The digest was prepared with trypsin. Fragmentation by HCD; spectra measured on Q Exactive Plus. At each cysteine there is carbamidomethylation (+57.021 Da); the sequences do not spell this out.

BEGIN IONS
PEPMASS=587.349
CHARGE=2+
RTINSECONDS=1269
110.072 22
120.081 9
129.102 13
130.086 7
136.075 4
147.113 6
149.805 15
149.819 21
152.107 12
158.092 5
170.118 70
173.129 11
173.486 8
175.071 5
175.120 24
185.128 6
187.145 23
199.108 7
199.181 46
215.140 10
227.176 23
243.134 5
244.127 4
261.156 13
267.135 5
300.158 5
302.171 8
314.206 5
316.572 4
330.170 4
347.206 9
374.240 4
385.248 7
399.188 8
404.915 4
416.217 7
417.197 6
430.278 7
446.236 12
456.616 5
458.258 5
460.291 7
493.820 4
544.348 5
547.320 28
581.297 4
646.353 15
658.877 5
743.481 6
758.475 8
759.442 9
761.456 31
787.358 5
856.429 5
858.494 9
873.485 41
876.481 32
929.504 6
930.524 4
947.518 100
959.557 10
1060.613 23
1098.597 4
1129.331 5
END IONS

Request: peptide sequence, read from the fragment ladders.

A neutral mass of 1172.683 Da follows from the precursor at m/z 587.349 with charge 2+.

y ladder, starting at 19.018 for water plus a proton, read from the C-terminus:
y1 175.120: +156.102 = R
y3 347.206: +172.086 = possibly A + T (order not shown)
y4 460.291: +113.085 = L/I
y5 547.320: +87.029 = S
y? 761.456: +214.136 = possibly L/I + T (order not shown)
y? 876.481: +115.025 = D
y? 947.518: +71.037 = A
y? 1060.613: +113.095 = L/I
Mass difference, last y ion to MH+: 113.08 = L/I

Together the steps give LLAD[214.136]SL[172.086]R, with each open stretch written as its mass. L = Leu or Ile.

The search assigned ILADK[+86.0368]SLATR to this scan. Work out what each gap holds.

K[+86.0368] weighs 214.132, for the gap of 214.136.
AT weighs 172.085, for the gap of 172.086.
Whole peptide: calculated 1172.676 Da, measured 1172.683.

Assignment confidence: very likely, 90%
Annotation:
y1-17: 158.09
y1: 175.12
a2: 199.18
b2: 227.18
int. LAD: 300.16
y3: 347.21
int. DK[+86.0368]S-18: 399.19
int. DK[+86.0368]S: 417.20
y4: 460.29
y5: 547.32
y6: 761.46
y7: 876.48
y8-18: 929.50
y8: 947.52
y9: 1060.61